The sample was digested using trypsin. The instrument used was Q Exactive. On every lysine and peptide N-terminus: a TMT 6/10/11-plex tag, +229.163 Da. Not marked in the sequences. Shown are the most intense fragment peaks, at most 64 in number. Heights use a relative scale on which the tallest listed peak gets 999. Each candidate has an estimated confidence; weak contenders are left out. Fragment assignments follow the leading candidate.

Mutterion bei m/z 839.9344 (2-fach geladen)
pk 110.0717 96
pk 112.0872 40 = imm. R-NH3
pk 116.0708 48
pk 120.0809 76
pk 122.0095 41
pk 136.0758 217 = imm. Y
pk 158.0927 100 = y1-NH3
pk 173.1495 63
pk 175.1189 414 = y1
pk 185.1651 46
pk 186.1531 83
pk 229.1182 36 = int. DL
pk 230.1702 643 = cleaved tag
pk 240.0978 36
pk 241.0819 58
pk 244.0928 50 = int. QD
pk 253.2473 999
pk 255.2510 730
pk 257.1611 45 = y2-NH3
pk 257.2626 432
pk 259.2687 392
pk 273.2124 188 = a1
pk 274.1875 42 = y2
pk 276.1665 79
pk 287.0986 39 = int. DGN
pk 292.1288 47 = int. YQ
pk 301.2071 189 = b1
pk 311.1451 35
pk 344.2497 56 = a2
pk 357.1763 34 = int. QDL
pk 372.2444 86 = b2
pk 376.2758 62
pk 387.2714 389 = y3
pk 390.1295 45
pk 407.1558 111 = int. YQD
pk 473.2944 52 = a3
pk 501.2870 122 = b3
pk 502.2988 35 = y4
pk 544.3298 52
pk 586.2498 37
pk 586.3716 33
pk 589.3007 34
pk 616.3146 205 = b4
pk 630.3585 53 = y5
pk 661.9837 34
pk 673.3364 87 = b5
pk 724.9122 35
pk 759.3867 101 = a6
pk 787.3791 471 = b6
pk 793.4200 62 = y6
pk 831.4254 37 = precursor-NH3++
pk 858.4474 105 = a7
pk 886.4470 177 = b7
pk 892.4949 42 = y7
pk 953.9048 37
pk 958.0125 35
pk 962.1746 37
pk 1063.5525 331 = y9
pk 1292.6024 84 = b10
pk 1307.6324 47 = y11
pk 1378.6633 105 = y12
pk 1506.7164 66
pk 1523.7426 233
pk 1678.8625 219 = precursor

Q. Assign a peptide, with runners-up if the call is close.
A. AAEDGNVYQDLVR
Probability correct: 99%

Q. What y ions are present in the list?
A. y1, y2, y3, y4, y5, y6, y7, y9, y11 and y12.

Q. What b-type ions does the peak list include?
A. b1, b2, b3, b4, b5, b6, b7 and b10.

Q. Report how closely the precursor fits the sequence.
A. The m/z calculates to 839.9335, so the error is +1.0 ppm.